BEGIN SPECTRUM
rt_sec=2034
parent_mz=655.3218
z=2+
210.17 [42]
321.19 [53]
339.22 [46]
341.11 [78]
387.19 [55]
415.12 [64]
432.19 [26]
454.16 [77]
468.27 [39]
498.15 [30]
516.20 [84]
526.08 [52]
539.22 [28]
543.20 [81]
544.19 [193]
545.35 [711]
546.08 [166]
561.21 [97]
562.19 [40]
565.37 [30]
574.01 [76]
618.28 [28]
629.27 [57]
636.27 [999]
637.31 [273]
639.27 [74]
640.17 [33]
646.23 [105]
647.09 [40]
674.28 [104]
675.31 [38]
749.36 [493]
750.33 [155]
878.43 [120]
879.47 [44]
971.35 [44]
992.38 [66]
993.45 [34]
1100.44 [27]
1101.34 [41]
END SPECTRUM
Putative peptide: YGPNELPAEEGK(+6.02) - 99%
Chemical formula: C51[13C]6H86N14O21; Mass error: -0.2 ppm; Intensity explained: 79%; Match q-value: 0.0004; Source protein: Sarcoplasmic/endoplasmic reticulum calcium ATPase 1 (Atp2a1, Q8R429); Protein positions: 36-47; Taxon: Mus musculus
Fragment annotation:
210.17  y2
321.19  y3-H2O
339.22  y3
415.12  b4-NH3
432.19  b4
468.27  y4
539.22  y5
543.20  b5-H2O
544.19  b5-NH3
545.35  y10²⁺
561.21  b5
562.19  b5+i
618.28  y6-H2O
636.27  y6
637.31  y6+i
674.28  b6
675.31  b6+i
749.36  y7
750.33  y7+i
878.43  y8
879.47  y8+i
971.35  b9
992.38  y9
993.45  y9+i
1100.44  b10

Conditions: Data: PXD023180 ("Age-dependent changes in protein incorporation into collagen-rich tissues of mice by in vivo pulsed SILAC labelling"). The sample was obtained from Mus musculus. Sample details: treatment: pulsed SILAC heavy lysine diet. The protease used was trypsin. Method used for fragmentation: CID. Fragment masses are of low resolution, good to about 0.5 m/z.